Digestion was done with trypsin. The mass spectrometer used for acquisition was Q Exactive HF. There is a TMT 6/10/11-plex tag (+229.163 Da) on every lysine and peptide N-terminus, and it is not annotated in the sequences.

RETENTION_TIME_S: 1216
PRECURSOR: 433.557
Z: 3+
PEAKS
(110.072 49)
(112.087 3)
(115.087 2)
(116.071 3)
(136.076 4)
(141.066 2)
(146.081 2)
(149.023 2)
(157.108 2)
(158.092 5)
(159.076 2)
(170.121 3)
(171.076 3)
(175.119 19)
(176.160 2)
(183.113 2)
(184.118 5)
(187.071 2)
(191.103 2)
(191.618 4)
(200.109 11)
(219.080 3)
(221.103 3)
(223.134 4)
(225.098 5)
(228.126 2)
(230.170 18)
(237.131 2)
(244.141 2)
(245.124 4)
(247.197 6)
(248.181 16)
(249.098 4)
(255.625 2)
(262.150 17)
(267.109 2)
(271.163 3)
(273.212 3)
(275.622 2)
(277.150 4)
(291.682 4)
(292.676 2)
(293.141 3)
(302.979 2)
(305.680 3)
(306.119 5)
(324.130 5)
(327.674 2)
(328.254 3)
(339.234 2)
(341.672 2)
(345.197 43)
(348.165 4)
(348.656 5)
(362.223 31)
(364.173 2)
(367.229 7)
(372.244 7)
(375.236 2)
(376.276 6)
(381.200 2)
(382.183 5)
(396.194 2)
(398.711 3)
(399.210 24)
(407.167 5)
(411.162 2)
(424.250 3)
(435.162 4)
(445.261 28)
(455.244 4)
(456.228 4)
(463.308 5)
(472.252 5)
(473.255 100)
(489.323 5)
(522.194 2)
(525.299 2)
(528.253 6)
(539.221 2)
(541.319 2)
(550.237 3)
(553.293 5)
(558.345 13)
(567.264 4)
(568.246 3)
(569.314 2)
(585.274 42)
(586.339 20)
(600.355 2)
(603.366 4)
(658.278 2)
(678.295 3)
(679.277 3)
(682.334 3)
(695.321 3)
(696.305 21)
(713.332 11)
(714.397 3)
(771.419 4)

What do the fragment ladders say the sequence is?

Since the precursor at m/z 433.557 has charge 3+, its neutral mass is 1297.649 Da.

With water plus a proton (19.018) as the starting point, the y ladder from the C-terminus reads:
y1 175.119: +156.101 = R
y2 262.150: +87.031 = S
y3 399.210: +137.060 = H
y4 528.253: +129.043 = E
y5 585.274: +57.021 = G
y6 713.332: +128.058 = Q
The whole peptide (MH+) lies 585.32 above the last y ion, matching residues not identified by this step

b series, read from the N-terminus, starting from a proton (1.007):
b1 345.197: +344.190 = D with the terminal +229.16
b2 473.255: +128.058 = Q
b3 586.339: +113.084 = L/I
b4 714.397: +128.058 = Q
b5 771.419: +57.022 = G

So the match is DQLQGEHSR, and its mass works out to 1297.658 Da. Note that the steps do not separate L from I.

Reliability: 99%
Peak annotations:
- b_2, 473.26
- immonium H, 110.07
- b_1, 345.20
- y_5, 585.27
- a_2, 445.26
- y_3, 399.21
- y_6-NH3, 696.31
- b_3, 586.34
- y_1, 175.12
- whole tag, 230.17
- y_2, 262.15
- a_3, 558.35
- y_6, 713.33
- y_3++, 200.11
- y_4, 528.25
- internal GEH, 324.13
- y_3-NH3, 382.18
- internal HS, 225.10
- y_1-NH3, 158.09
- y_6-NH3++, 348.66
- internal GEH-H2O, 306.12
- b_2-NH3, 456.23
- internal EH-H2O, 249.10
- y_2-NH3, 245.12
- y_5-H2O, 567.26
- b_2-H2O, 455.24
- y_6-H2O++, 348.17
- b_5, 771.42
- immonium R-NH3, 112.09
- y_5-NH3, 568.25
- y_6-H2O, 695.32
- b_4, 714.40
- y_5++, 293.14
- internal GEHS, 411.16
- b_3-NH3, 569.31
- internal EH, 267.11
- internal GE-CO, 159.08
- y_3-H2O++, 191.10
- y_4-H2O++, 255.63
- y_2-H2O, 244.14
- internal GE, 187.07
- y_3-H2O, 381.20
- y_1-H2O, 157.11